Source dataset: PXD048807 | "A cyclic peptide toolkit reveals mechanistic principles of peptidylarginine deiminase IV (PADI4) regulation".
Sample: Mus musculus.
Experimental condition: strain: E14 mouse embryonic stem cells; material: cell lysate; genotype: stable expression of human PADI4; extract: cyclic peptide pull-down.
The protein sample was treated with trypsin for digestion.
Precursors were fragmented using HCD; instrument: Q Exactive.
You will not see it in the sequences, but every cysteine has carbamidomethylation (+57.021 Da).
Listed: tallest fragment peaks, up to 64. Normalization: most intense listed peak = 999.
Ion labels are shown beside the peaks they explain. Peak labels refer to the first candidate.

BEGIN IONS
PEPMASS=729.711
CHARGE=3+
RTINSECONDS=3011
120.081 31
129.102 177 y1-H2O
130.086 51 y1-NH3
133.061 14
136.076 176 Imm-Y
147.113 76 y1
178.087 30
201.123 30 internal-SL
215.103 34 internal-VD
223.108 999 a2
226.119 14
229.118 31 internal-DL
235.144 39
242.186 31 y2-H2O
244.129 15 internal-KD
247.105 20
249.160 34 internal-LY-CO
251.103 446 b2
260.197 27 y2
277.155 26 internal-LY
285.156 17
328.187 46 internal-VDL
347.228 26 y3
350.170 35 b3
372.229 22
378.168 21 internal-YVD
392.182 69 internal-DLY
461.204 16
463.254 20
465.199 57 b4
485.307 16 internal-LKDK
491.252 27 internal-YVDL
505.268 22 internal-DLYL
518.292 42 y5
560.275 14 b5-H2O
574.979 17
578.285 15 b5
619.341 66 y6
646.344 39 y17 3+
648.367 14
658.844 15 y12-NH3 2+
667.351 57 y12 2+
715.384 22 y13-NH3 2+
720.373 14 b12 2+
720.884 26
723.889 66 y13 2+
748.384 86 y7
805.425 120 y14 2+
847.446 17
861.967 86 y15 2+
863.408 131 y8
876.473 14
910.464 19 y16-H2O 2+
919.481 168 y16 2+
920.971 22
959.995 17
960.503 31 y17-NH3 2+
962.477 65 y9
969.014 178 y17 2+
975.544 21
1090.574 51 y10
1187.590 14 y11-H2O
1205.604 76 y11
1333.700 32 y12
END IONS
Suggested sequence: SYVDLYLKDKVDETGNSLK
Reliability: confident, 99%
PTMs: none | Elemental formula: C97H155N23O34 | Theoretical neutral mass: 2186.1107 Da | Cleavages seen: 16 of 18 | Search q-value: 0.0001 | Precursor neutral mass: 2186.111 Da | Order taken from the database: S1-Y2, G15-N16